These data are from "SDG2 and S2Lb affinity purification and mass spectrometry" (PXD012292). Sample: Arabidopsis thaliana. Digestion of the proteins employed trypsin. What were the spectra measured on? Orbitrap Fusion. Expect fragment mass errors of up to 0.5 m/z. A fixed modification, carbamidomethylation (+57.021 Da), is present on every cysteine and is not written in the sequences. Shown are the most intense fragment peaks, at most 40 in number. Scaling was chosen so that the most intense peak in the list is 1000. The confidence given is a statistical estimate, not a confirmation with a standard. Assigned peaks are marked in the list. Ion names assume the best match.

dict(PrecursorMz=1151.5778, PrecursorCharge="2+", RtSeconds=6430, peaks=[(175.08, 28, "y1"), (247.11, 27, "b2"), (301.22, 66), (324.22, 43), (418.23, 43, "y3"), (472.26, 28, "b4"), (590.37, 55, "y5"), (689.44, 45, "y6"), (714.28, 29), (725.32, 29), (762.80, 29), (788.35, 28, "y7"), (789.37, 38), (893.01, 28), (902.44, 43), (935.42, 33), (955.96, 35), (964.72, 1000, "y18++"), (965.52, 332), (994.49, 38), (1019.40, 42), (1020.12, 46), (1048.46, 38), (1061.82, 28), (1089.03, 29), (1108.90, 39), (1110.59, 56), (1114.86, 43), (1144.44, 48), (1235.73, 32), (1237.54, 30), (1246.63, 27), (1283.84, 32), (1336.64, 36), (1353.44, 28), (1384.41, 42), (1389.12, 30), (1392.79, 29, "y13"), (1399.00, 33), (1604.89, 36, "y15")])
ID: FVQPPEPDGSLSFLVVGDWGR (confident, 99%)
Elemental formula: C107H156N26O31
Mass error: -0.8 ppm
Residues the ladder does not order: F1-V2, P5-E6, P7-D8, G9-L14, G17-D18, W19-G20